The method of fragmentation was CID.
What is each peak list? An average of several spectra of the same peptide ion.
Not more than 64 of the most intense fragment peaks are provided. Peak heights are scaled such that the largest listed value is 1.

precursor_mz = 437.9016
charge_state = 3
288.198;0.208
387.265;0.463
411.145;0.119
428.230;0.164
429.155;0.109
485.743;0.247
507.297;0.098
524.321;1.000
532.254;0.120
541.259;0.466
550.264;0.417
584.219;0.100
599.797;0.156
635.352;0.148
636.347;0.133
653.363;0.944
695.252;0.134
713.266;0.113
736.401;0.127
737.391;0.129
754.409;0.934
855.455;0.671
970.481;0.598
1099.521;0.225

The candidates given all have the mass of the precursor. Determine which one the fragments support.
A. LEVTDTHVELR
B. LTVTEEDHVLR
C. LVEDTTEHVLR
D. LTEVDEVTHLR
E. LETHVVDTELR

Choice C, LVEDTTEHVLR. b and y ions matched: 6 for A, 4 for B, 12 for C, 3 for D and 2 for E.

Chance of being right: 99%
Peak assignments:
y2	288.20
y3	387.27
y7^2+	428.23
y8^2+	485.74
y4-NH3	507.30
y4	524.32
y9-H2O^2+	541.26
y9^2+	550.26
y10^2+	599.80
y5-H2O	635.35
y5	653.36
y6-H2O	736.40
y6	754.41
y7	855.46
y8	970.48
y9	1099.52